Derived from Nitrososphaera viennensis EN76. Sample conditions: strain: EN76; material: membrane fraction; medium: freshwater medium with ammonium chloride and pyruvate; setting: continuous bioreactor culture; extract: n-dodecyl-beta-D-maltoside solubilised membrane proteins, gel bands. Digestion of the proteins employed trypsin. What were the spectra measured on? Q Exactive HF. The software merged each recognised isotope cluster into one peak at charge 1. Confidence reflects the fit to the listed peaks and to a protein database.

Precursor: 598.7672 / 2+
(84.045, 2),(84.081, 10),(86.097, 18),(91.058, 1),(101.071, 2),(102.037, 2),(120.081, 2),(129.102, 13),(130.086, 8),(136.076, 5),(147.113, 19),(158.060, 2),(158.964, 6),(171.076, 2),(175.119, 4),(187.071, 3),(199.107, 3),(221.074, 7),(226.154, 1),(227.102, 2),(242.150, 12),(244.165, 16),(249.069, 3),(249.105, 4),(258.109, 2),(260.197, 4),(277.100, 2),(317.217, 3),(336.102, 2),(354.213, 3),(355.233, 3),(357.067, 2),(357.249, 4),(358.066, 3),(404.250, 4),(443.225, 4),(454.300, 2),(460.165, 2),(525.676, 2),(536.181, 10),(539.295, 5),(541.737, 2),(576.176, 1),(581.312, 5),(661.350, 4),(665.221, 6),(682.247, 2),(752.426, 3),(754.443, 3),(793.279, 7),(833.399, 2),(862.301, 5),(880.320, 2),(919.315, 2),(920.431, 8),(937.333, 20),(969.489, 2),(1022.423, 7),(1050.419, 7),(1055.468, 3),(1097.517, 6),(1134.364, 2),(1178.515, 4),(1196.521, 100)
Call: unknown